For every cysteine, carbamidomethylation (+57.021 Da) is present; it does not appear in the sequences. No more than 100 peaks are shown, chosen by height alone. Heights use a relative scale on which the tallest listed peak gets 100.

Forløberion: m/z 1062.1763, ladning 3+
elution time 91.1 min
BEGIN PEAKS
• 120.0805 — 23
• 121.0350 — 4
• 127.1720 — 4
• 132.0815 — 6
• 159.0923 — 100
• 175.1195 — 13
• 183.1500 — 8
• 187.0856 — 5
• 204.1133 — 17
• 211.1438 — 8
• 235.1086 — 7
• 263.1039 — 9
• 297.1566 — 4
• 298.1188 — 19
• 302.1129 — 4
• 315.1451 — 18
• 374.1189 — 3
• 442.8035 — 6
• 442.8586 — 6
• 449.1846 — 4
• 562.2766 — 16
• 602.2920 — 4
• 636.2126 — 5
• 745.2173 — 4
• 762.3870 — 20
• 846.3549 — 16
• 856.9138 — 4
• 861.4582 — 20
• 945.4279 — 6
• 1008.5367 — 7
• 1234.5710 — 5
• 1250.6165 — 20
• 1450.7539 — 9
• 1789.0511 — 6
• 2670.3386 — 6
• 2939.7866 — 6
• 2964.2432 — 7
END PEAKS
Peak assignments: 175.12 y1 +R, 562.28 y4 +SYH, 762.39 y6 +TV, 861.46 y7 +V, 1008.54 y8 +F, 1250.62 y10 +NQ, 1450.75 y12 +TV, 263.10 b2 +FD, 449.18 b3 +W, 235.11 a2, 183.15 PL-CO internal, 211.14 PL internal, 302.11 DW internal, 315.15 WQ internal, 374.12 DEE internal, 120.08 immonium F, 159.09 immonium W
Likeliest peptide: FDWQPLFDEEDVVNTVNQFVTVSYHR 90%
Theoretical neutral mass: 3183.4938 Da
Error: +4.2 ppm
Matched intensity: 67%
Backbone bonds with an ion: 9 of 25
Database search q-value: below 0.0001
Order not fixed by the main ion series: F1-D2, Q4-N14, T15-V16, N17-Q18, T21-V22, S23-H25

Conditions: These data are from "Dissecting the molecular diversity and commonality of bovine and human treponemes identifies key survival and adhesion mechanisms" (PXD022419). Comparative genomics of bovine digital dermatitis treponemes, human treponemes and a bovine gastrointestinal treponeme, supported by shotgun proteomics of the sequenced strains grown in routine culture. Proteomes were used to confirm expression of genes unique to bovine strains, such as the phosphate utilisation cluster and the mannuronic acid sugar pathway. Conditions of this sample: material: cell pellet. The protease used was trypsin. MS used: Q Exactive.